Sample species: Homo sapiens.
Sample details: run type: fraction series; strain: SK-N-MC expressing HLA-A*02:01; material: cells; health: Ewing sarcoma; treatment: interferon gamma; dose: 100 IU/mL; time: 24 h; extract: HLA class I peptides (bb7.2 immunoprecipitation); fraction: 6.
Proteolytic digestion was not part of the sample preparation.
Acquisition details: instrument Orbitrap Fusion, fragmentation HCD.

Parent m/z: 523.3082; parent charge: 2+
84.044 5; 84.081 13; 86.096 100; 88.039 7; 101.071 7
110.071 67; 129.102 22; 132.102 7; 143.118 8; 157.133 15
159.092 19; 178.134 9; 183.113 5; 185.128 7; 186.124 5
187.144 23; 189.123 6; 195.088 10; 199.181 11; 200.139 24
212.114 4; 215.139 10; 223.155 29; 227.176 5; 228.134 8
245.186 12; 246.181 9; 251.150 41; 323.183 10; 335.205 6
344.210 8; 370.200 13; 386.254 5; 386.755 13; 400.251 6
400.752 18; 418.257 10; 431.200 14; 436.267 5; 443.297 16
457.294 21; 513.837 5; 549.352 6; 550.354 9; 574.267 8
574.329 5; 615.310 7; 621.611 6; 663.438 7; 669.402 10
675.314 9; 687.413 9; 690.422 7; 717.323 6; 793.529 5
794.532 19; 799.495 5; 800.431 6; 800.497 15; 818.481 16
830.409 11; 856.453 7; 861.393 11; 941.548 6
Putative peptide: NIQAM(+15.99)IIKV (75%)
Precursor neutral mass: 1044.602 Da
Peaks accounted for:
immonium Q-NH3	84.044
immonium K-NH3	84.081
immonium L/I	86.096
immonium Q	101.071
a2	200.139
b2	228.134
y2	246.181
b5	574.267
y6	690.422
b7	800.431
y7	818.481